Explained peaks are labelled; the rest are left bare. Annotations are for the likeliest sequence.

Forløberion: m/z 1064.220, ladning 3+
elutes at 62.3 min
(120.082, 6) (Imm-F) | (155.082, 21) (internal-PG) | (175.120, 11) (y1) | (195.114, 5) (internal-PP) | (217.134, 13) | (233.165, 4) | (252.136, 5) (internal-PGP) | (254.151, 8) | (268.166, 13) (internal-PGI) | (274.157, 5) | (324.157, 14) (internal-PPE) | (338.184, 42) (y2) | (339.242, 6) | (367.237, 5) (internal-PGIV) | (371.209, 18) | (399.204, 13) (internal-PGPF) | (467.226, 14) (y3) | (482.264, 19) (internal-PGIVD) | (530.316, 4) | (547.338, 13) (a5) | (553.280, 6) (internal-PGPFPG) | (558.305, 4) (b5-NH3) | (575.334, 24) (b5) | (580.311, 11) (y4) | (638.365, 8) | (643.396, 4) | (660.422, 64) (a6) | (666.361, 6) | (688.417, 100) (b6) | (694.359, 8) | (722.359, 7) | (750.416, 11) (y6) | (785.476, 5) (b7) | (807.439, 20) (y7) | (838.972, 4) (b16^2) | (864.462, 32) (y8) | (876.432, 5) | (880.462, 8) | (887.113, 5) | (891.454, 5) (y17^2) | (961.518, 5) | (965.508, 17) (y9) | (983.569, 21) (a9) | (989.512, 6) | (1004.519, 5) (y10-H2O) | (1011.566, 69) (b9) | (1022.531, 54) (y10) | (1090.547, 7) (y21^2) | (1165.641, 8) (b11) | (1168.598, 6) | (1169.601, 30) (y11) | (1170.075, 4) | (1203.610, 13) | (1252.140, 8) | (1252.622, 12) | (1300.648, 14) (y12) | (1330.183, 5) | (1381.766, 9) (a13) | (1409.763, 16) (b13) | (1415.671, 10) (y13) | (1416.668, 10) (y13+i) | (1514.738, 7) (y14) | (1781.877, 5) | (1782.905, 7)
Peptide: RGTLFLPPEPGPFPGIVDMFGTGGGLLEYR
Match probability: 0.99
Other candidates: none
PTMs: none
Bond coverage: 19 of 29
Measured neutral mass: 3189.638 Da

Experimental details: Taxonomy: Homo sapiens. Which fragmentation method? HCD.